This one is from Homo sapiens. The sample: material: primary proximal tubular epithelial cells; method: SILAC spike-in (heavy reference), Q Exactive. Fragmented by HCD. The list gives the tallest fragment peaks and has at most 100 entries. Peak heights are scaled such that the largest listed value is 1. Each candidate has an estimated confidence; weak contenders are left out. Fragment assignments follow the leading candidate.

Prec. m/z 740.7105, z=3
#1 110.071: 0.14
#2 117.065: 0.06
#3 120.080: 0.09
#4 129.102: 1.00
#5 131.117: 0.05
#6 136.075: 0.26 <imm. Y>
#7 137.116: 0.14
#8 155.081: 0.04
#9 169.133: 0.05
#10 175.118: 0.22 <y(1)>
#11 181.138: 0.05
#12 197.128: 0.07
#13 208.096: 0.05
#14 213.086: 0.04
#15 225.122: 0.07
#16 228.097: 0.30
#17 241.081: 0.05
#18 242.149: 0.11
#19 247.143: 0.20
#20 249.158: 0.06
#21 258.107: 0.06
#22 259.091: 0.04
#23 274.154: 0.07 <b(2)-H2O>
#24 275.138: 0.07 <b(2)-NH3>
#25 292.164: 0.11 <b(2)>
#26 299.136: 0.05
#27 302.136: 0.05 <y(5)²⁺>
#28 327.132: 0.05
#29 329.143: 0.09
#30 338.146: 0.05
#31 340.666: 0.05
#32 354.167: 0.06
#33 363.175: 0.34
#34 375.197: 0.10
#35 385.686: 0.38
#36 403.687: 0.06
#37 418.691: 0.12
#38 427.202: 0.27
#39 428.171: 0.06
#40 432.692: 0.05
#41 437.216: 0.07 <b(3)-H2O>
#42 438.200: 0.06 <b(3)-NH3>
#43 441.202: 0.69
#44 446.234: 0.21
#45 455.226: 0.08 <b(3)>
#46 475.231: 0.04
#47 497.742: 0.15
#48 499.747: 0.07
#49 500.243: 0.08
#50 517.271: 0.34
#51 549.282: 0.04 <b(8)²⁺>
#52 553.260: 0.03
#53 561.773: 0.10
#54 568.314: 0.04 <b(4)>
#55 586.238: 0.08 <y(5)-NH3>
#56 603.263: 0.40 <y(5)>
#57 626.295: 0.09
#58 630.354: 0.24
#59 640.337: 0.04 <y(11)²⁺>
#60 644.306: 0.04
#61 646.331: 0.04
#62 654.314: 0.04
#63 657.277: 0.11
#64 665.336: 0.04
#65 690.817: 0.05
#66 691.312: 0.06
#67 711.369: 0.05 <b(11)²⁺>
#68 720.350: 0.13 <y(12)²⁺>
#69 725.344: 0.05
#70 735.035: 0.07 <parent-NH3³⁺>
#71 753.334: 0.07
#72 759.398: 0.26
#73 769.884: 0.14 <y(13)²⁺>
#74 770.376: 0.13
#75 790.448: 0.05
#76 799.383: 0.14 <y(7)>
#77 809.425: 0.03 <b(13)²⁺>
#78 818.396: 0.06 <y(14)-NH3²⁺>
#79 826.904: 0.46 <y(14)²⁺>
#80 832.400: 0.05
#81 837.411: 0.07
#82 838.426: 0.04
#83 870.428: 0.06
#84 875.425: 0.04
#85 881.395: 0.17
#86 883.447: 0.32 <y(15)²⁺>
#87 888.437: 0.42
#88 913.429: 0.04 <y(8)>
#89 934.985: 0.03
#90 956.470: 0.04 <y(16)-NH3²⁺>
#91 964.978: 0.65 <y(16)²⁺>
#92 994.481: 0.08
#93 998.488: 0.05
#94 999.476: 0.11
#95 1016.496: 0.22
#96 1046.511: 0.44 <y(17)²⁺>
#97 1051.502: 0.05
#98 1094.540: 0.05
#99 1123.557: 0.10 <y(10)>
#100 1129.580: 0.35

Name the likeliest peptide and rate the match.
KYYINVC(cam)RPLNPVPGC(cam)NR, confident